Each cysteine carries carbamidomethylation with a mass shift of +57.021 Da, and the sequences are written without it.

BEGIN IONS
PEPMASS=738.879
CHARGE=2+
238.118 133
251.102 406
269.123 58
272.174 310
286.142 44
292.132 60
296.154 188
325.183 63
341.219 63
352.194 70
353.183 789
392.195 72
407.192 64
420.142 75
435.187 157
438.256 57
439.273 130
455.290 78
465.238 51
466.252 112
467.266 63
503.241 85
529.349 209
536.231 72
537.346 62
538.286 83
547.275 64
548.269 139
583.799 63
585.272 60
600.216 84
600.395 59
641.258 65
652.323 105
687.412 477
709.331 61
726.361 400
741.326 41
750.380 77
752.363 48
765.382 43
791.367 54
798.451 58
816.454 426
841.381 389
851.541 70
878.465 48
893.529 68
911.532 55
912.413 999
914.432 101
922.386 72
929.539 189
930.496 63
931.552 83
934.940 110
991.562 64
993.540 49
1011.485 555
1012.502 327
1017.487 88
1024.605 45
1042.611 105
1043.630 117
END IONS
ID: (pyro)-QLAGLVADYYQPR - 99%
Calculated mass: 1475.7409 Da | Explained intensity: 38% | Cleavages seen: 6 of 12 | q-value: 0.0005 | Protein's organism: Mus musculus | Precursor neutral mass: 1475.743 Da | Stretches of unproven order: Q1-G4, Y9-Q11, P12-R13
Interpreted peaks:
- 272.174: y2
- 286.142: internal VAD
- 341.219: internal AGLV
- 353.183: b4
- 709.331: y5-NH3
- 726.361: y5
- 841.381: y6
- 912.413: y7
- 1011.485: y8

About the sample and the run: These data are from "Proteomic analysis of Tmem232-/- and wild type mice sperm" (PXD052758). Sample organism: Mus musculus. The enzyme used for digestion was trypsin. Data were collected on timsTOF Pro. Where isotope peaks gave a fragment's charge, it was converted to its singly charged m/z.